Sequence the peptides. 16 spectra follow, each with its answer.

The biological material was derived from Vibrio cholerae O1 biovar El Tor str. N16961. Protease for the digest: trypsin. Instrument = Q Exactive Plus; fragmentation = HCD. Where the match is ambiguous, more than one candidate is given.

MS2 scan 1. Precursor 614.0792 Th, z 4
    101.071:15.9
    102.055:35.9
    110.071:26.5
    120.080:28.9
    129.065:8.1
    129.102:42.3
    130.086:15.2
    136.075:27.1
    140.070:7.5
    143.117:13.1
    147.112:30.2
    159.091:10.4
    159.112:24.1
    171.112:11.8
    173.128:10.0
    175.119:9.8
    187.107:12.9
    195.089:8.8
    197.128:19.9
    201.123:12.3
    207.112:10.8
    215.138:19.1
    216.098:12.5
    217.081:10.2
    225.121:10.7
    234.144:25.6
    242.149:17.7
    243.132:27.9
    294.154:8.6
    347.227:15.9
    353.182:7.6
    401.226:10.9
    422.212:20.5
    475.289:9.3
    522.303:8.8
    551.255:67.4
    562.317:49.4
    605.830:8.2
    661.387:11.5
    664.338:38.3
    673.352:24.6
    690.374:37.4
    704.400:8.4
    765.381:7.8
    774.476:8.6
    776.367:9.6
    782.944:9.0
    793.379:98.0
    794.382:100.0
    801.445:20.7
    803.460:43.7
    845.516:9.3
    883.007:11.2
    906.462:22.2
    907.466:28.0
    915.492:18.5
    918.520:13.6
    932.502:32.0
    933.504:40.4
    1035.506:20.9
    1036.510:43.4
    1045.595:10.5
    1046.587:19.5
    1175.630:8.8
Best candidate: QTSSDVASLASHILKNPNASTIAK 0.90
Peak assignments:
mz,ion
147.112,y1
704.400,y7
801.445,y8
401.226,y8^2+
915.492,y9
522.303,y10^2+
782.944,y15^2+
883.007,y17^2+
918.520,y18^2+
129.102,y1-H2O
130.086,y1-NH3
201.123,y2-NH3
101.071,a1
110.071,imm(H)

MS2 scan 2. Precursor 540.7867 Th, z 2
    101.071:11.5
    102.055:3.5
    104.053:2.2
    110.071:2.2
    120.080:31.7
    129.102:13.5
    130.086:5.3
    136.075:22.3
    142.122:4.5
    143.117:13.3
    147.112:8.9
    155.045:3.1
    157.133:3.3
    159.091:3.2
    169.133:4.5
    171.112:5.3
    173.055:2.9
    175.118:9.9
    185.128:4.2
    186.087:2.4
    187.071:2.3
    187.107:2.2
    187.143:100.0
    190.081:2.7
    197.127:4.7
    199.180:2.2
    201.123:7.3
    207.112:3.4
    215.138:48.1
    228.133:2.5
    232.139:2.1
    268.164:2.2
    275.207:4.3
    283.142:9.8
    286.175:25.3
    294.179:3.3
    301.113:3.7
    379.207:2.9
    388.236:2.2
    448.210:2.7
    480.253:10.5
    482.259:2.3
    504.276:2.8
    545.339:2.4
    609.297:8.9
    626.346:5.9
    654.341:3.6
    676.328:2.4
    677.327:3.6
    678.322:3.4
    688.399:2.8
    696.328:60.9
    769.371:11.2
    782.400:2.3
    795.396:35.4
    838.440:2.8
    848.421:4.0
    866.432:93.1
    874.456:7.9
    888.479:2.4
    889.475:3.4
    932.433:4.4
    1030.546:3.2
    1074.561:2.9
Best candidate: TLAVSETFGR 0.99
Peak assignments:
mz,ion
175.118,y1
232.139,y2
379.207,y3
480.253,y4
609.297,y5
696.328,y6
795.396,y7
866.432,y8
215.138,b2
286.175,b3
678.322,y6-H2O
848.421,y8-H2O
197.127,b2-H2O
268.164,b3-H2O
187.143,a2
143.117,internal-AV-CO
157.133,internal-LA-CO
171.112,internal-AV
185.128,internal-LA
187.107,internal-VS
102.055,imm(E)
120.080,imm(F)

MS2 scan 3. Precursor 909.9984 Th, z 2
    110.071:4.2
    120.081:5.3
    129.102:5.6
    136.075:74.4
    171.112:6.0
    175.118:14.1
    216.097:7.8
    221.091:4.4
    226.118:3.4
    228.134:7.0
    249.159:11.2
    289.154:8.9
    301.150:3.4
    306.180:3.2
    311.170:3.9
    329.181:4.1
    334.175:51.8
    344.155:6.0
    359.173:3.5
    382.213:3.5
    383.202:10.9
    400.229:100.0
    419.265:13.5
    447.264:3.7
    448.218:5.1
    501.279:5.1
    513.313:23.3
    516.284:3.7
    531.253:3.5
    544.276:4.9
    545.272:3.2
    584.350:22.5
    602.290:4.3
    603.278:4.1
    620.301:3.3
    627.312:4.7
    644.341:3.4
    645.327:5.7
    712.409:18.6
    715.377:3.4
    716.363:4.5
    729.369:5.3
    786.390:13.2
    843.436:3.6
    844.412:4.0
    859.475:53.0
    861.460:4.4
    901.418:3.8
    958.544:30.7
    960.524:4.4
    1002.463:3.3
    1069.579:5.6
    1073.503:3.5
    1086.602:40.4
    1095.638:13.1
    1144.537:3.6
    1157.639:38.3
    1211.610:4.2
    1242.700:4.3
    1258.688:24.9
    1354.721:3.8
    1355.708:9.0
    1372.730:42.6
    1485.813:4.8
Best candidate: IGYINTAQVFQALPQR 0.99
Peak assignments:
mz,ion
175.118,y1
400.229,y3
513.313,y4
584.350,y5
712.409,y6
859.475,y7
958.544,y8
1086.602,y9
1157.639,y10
1258.688,y11
1372.730,y12
1485.813,y13
171.112,b2
334.175,b3
447.264,b4
383.202,y3-NH3
1069.579,y9-NH3
1354.721,y12-H2O
1355.708,y12-NH3
544.276,b5-NH3
644.341,b6-H2O
645.327,b6-NH3
715.377,b7-H2O
716.363,b7-NH3
843.436,b8-H2O
844.412,b8-NH3
306.180,a3
419.265,a4
216.097,internal-NT
221.091,internal-GY
226.118,internal-PQ
228.134,internal-IN
301.150,internal-TAQ
311.170,internal-INT-H2O
329.181,internal-INT
448.218,internal-GYIN
120.081,imm(F)
136.075,imm(Y)

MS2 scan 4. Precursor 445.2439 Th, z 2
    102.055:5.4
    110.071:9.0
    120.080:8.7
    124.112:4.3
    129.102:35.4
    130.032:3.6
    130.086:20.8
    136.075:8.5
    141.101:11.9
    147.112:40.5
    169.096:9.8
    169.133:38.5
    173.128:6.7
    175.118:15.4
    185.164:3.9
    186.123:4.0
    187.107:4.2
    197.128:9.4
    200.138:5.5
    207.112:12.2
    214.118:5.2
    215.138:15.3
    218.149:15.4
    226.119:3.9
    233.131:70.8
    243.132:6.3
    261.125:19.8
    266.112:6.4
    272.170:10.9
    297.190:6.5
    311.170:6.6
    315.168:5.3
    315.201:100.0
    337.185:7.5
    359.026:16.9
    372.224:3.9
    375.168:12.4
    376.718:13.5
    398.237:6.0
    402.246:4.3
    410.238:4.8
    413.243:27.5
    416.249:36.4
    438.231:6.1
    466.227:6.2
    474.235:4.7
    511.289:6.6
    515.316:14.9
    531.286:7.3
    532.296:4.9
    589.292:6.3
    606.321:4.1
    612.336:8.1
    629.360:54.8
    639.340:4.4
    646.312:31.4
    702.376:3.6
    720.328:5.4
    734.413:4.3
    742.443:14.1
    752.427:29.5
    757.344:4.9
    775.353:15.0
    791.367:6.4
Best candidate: M(+15.99)LNVTPAK 0.99
Peak assignments:
mz,ion
147.112,y1
218.149,y2
315.201,y3
416.249,y4
515.316,y5
629.360,y6
742.443,y7
261.125,b2
375.168,b3
474.235,b4
129.102,y1-H2O
130.086,y1-NH3
200.138,y2-H2O
297.190,y3-H2O
398.237,y4-H2O
612.336,y6-NH3
197.128,b2-CH4SO
311.170,b3-CH4SO
410.238,b4-CH4SO
511.289,b5-CH4SO
233.131,a2
413.243,parent-CH4SO^2+
141.101,internal-PA-CO
169.096,internal-PA
186.123,internal-NV-CO
214.118,internal-NV
315.168,internal-NVT

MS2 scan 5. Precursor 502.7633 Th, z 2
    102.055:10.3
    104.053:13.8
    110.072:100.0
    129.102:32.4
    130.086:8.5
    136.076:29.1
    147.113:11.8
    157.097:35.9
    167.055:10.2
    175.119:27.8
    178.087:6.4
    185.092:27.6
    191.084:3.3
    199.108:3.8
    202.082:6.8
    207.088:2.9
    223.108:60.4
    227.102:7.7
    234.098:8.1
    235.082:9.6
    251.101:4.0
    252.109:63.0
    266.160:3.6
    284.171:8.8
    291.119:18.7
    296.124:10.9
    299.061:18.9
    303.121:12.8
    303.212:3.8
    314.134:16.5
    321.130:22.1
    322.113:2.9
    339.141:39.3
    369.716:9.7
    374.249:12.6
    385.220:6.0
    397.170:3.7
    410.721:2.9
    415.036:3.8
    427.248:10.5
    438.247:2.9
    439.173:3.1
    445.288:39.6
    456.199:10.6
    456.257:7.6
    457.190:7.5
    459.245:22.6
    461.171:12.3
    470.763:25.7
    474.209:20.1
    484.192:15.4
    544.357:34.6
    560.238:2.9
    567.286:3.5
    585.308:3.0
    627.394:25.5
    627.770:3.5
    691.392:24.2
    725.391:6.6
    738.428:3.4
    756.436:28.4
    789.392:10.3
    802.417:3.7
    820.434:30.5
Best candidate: SPEM(+15.99)VAAKR 0.99
Peak assignments:
mz,ion
175.119,y1
303.212,y2
374.249,y3
445.288,y4
544.357,y5
691.392,y6
820.434,y7
410.721,y7^2+
459.245,y8^2+
185.092,b2
314.134,b3
461.171,b4
560.238,b5
627.394,y6-CH4SO
756.436,y7-CH4SO
802.417,y7-H2O
427.248,y8-CH4SO^2+
296.124,b3-H2O
397.170,b4-CH4SO
157.097,a2
470.763,parent-CH4SO^2+
102.055,imm(E)
104.053,imm(M)

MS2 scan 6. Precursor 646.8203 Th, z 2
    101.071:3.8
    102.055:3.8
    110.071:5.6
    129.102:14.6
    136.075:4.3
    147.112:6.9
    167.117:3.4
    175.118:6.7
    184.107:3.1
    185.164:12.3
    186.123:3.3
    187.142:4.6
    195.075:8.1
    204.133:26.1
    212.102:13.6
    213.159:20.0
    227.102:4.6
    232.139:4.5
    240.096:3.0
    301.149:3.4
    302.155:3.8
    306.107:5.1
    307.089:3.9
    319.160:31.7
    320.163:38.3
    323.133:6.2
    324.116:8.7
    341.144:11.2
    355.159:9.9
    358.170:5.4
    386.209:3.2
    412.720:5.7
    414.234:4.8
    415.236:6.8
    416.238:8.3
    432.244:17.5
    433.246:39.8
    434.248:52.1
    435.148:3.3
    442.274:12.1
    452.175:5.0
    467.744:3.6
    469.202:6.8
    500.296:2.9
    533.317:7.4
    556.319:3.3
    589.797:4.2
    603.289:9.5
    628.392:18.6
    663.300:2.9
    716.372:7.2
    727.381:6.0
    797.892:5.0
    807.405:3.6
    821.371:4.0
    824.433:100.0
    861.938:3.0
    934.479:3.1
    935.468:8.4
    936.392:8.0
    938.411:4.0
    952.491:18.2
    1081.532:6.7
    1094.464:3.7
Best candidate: NPEQPGNNPLGR 0.99
Peak assignments:
mz,ion
175.118,y1
232.139,y2
442.274,y4
556.319,y5
727.381,y7
824.433,y8
412.720,y8^2+
952.491,y9
1081.532,y10
589.797,y11^2+
212.102,b2
341.144,b3
469.202,b4
807.405,y8-NH3
935.468,y9-NH3
195.075,b2-NH3
323.133,b3-H2O
324.116,b3-NH3
452.175,b4-NH3
184.107,a2
355.159,internal-PEQ
101.071,imm(Q)
102.055,imm(E)

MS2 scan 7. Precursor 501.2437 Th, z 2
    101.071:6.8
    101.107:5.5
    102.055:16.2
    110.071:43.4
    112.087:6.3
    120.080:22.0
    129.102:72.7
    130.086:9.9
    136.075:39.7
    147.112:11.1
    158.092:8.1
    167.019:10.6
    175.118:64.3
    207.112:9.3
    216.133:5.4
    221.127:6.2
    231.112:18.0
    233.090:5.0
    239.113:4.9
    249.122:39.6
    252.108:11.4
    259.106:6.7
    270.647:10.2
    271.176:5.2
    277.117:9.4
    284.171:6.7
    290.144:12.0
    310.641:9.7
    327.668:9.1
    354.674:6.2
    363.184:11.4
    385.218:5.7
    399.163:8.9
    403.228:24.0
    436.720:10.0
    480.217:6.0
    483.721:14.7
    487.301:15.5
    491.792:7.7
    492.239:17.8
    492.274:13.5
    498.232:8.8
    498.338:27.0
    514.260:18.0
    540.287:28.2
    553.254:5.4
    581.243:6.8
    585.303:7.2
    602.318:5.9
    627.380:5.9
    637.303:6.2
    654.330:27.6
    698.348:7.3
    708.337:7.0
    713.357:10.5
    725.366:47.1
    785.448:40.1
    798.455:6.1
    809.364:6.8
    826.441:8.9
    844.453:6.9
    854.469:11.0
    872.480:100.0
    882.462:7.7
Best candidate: EFANHLDR 0.99
Peak assignments:
mz,ion
175.118,y1
290.144,y2
403.228,y3
540.287,y4
270.647,y4^2+
654.330,y5
327.668,y5^2+
725.366,y6
363.184,y6^2+
436.720,y7^2+
277.117,b2
158.092,y1-NH3
385.218,y3-H2O
637.303,y5-NH3
708.337,y6-NH3
354.674,y6-NH3^2+
259.106,b2-H2O
581.243,b5-H2O
102.055,a1
249.122,a2
492.239,parent-H2O^2+
252.108,internal-NH
480.217,internal-NHLD
110.071,imm(H)
112.087,imm(R-NH3)
120.080,imm(F)

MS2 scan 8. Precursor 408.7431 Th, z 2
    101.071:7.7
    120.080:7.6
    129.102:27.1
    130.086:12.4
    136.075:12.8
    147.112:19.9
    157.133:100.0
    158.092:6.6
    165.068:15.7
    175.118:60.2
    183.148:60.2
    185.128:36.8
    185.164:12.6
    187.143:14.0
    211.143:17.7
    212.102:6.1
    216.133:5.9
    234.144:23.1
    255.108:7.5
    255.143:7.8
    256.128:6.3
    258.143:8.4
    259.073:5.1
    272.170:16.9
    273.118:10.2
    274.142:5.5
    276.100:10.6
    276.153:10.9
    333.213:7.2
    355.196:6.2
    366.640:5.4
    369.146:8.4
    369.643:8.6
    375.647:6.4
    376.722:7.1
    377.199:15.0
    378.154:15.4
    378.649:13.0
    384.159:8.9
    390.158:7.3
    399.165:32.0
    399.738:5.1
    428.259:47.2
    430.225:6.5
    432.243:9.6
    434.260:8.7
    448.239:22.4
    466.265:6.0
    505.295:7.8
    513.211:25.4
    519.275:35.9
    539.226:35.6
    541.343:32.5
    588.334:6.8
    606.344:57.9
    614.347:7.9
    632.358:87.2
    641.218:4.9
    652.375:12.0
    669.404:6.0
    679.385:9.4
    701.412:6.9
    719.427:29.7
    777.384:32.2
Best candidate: AILAATEK 0.99
Peak assignments:
mz,ion
147.112,y1
276.153,y2
377.199,y3
448.239,y4
519.275,y5
632.358,y6
185.128,b2
129.102,y1-H2O
130.086,y1-NH3
258.143,y2-H2O
430.225,y4-H2O
614.347,y6-H2O
157.133,a2
399.738,parent-H2O^2+

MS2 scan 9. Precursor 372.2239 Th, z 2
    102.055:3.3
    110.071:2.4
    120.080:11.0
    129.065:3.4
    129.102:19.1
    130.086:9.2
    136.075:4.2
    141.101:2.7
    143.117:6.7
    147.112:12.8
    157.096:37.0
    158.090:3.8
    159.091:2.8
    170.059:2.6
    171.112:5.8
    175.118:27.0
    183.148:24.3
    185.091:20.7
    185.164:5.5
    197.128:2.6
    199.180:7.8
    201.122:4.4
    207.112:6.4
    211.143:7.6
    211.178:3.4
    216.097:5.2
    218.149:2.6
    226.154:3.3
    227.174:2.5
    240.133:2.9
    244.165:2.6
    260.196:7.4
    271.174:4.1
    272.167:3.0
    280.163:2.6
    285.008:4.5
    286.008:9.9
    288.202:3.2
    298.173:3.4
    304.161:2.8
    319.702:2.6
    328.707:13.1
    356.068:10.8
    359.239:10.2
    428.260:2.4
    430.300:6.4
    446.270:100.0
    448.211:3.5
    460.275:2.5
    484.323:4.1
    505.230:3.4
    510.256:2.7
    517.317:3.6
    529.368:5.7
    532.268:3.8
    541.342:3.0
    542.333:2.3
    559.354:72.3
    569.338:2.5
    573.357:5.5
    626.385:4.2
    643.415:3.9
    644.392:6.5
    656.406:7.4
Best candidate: SPISALR 0.99
Peak assignments:
mz,ion
175.118,y1
288.202,y2
359.239,y3
446.270,y4
559.354,y5
656.406,y6
328.707,y6^2+
185.091,b2
298.173,b3
158.090,y1-NH3
271.174,y2-NH3
428.260,y4-H2O
541.342,y5-H2O
542.333,y5-NH3
319.702,y6-H2O^2+
280.163,b3-H2O
157.096,a2
183.148,internal-PI-CO
201.122,internal-IS
211.143,internal-PI

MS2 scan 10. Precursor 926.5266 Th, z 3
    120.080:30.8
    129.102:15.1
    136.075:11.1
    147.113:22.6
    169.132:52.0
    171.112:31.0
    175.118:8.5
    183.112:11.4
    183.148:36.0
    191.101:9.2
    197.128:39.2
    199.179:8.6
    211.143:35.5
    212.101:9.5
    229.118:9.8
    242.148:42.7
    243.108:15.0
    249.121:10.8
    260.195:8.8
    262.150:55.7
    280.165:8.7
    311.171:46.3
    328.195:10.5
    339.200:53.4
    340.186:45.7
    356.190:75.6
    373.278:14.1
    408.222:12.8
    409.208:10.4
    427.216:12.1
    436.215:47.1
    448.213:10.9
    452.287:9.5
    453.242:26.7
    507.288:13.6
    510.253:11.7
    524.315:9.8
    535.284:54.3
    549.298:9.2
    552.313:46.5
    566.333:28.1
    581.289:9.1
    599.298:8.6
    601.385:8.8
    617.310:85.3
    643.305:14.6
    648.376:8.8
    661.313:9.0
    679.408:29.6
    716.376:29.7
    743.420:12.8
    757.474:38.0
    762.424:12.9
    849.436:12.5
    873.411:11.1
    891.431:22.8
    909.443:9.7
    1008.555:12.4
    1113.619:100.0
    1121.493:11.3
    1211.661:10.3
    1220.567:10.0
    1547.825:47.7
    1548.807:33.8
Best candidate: LGANPVPIQLNIGAEEEFKGVIDLIK 0.90
Peak assignments:
mz,ion
147.113,y1
260.195,y2
373.278,y3
601.385,y5
757.474,y7
1547.825,y14
1008.555,y18^2+
1113.619,y20^2+
1211.661,y22^2+
171.112,b2
242.148,b3
356.190,b4
453.242,b5
552.313,b6
129.102,y1-H2O
436.215,b5-NH3
535.284,b6-NH3
328.195,a4
524.315,a6
243.108,internal-GAN
311.171,internal-NPV
339.200,internal-PIQ
408.222,internal-NPVP
452.287,internal-PIQL
679.408,internal-PIQLNI
120.080,imm(F)

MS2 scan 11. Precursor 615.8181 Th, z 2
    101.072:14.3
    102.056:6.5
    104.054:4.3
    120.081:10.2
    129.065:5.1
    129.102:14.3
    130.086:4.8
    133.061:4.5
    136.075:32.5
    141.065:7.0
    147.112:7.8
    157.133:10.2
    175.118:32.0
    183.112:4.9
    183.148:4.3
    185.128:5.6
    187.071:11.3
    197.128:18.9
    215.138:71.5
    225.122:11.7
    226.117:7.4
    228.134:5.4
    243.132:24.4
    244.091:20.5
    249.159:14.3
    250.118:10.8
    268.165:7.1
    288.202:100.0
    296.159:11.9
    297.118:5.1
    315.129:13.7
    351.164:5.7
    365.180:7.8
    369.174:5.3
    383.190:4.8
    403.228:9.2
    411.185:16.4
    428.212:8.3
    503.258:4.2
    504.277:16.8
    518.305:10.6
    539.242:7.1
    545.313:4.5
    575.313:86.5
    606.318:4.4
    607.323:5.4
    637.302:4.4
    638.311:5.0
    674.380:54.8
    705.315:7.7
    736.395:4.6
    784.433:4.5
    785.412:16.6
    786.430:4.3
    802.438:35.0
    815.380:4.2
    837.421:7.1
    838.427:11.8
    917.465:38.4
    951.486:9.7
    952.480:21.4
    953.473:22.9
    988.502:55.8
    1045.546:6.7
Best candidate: ELADQVATDIR 0.99
Peak assignments:
mz,ion
175.118,y1
288.202,y2
403.228,y3
504.277,y4
575.313,y5
674.380,y6
802.438,y7
917.465,y8
988.502,y9
243.132,b2
784.433,y7-H2O
785.412,y7-NH3
225.122,b2-H2O
296.159,b3-H2O
411.185,b4-H2O
539.242,b5-H2O
638.311,b6-H2O
102.056,a1
215.138,a2
157.133,internal-LA-CO
185.128,internal-LA
187.071,internal-AD
228.134,internal-QV
244.091,internal-DQ
315.129,internal-ADQ
428.212,internal-LADQ

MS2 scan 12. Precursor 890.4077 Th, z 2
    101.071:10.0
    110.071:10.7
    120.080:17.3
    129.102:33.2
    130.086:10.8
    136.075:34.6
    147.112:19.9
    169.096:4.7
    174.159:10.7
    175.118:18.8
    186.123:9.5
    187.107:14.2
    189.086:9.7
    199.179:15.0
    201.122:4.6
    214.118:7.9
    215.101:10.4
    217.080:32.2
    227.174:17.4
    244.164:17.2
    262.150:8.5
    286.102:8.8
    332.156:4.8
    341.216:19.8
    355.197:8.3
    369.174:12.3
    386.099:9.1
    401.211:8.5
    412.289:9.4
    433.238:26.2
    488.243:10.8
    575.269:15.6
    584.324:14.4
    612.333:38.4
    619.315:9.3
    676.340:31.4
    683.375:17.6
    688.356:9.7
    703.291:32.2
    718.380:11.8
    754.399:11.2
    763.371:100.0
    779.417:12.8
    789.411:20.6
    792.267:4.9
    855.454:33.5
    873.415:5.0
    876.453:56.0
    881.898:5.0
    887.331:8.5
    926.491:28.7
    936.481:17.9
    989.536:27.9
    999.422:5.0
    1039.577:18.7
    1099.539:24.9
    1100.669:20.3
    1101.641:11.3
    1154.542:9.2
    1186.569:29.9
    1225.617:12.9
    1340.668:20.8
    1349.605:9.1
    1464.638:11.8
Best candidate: SEVDYSYFTLSSPER 0.99
Peak assignments:
mz,ion
175.118,y1
401.211,y3
488.243,y4
575.269,y5
688.356,y6
789.411,y7
936.481,y8
1099.539,y9
1186.569,y10
1349.605,y11
1464.638,y12
217.080,b2
189.086,a2
881.898,parent-NH3^2+
120.080,imm(F)
136.075,imm(Y)

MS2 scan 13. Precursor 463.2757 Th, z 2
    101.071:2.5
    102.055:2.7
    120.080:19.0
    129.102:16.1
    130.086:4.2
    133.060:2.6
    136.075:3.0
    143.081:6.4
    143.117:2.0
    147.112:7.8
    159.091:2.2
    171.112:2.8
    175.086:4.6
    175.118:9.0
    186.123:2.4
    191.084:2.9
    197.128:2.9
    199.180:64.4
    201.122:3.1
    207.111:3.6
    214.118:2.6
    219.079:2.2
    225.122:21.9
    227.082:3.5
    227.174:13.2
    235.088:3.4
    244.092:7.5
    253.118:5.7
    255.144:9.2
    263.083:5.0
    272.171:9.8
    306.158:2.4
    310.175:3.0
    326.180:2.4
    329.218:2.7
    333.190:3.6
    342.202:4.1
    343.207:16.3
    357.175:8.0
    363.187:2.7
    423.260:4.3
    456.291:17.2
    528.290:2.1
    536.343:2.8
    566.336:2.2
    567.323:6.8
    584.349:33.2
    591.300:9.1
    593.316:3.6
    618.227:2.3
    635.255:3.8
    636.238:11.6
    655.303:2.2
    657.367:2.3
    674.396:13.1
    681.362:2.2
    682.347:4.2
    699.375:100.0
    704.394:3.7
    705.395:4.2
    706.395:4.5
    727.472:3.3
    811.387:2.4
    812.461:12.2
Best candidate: LIDQLAPR 0.99
Peak assignments:
mz,ion
175.118,y1
272.171,y2
343.207,y3
456.291,y4
584.349,y5
699.375,y6
812.461,y7
227.174,b2
342.202,b3
255.144,y2-NH3
326.180,y3-NH3
567.323,y5-NH3
681.362,y6-H2O
682.347,y6-NH3
199.180,a2
244.092,internal-DQ
357.175,internal-IDQ
101.071,imm(Q)

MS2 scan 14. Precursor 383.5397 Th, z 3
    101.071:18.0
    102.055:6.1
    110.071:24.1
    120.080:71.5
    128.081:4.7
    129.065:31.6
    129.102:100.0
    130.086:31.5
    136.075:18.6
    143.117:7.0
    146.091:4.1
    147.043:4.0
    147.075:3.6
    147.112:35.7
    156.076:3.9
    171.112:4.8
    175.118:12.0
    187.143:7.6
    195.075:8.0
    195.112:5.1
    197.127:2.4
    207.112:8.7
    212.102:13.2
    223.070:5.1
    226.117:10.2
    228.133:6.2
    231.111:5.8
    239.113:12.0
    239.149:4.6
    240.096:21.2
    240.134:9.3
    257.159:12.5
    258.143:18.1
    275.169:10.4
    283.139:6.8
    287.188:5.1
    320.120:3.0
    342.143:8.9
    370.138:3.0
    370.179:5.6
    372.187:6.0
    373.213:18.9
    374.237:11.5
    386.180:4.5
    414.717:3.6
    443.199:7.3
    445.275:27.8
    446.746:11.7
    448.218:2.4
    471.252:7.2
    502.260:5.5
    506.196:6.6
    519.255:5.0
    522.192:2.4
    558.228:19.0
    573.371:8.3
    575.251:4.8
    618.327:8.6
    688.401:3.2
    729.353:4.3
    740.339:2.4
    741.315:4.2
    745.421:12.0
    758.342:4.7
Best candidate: QQFGDKAVQK 0.99
Peak assignments:
mz,ion
147.112,y1
275.169,y2
374.237,y3
445.275,y4
573.371,y5
287.188,y5^2+
688.401,y6
745.421,y7
373.213,y7^2+
446.746,y8^2+
129.102,y1-H2O
130.086,y1-NH3
257.159,y2-H2O
258.143,y2-NH3
502.260,y9-NH3^2+
239.113,b2-H2O
240.096,b2-NH3
386.180,b3-H2O
443.199,b4-H2O
558.228,b5-H2O
758.342,b7-NH3
101.071,a1
143.117,internal-AV-CO
171.112,internal-AV
228.133,internal-VQ
320.120,internal-FGD
372.187,internal-GDKA
448.218,internal-FGDK
120.080,imm(F)

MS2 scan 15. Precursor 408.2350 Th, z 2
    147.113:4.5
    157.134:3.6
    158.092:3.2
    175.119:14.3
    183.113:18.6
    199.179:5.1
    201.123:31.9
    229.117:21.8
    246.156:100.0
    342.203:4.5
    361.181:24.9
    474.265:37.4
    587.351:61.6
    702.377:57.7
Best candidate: LDILDAR 0.99
Peak assignments:
mz,ion
175.119,y1
246.156,y2
361.181,y3
474.265,y4
587.351,y5
702.377,y6
229.117,b2
342.203,b3
158.092,y1-NH3
201.123,a2

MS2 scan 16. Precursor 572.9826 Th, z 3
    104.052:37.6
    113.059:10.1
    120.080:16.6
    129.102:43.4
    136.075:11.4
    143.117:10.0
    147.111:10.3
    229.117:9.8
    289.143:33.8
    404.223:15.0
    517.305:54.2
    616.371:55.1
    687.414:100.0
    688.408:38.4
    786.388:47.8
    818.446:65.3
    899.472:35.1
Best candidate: KLSVEDNIMAVLQTR 0.90
Peak assignments:
mz,ion
404.223,y3
517.305,y4
616.371,y5
687.414,y6
818.446,y7
786.388,b7
899.472,b8
229.117,internal-VE
104.052,imm(M)